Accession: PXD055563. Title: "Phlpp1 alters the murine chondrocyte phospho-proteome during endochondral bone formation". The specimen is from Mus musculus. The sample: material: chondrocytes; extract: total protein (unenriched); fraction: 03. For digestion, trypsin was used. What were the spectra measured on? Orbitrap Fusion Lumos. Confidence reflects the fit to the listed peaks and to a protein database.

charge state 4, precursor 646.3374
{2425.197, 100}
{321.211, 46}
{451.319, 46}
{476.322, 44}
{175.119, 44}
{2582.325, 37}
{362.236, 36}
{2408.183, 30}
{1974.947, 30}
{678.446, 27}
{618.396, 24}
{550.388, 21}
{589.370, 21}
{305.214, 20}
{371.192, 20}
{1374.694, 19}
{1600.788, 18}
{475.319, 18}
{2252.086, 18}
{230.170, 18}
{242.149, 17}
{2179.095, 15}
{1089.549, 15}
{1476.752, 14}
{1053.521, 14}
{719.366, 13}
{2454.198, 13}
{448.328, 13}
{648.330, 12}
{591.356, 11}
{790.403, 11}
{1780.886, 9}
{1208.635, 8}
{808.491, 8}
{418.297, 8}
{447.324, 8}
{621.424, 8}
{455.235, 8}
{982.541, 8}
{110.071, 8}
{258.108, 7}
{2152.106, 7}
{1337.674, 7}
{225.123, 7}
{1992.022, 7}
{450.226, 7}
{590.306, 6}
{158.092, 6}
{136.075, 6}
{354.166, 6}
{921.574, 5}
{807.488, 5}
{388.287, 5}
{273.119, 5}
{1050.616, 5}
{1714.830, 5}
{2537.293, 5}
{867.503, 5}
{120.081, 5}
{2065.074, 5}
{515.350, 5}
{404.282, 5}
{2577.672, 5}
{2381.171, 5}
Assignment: [TMTpro]-FRPYNPEERPTTAAGTSLDR
ID confidence: 0.99
Modified residues: a TMTpro tag on the N-terminus
Precursor mass error: -0.2 ppm
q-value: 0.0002
From protein: Glypican-6 (Gpc6, Q9R087)
Residues: 364-383
Protein's organism: Mus musculus
Precursor neutral mass: 2581.320 Da
Peaks accounted for: immonium F 120.081 | immonium Y 136.075 | y1-NH3 158.092 | y1 175.119 | y2-NH3 273.119 | cleaved tag 305.214 | internal PTTA 371.192 | b2-NH3 591.356 | y6 648.330 | y7 719.366 | y8 790.403 | b5 982.541 | y11 1089.549 | b7 1208.635 | b8 1337.674 | y13 1374.694 | b9-NH3 1476.752 | y15 1600.788 | y16 1714.830 | y18 1974.947 | b15 1992.022 | precursor 2582.325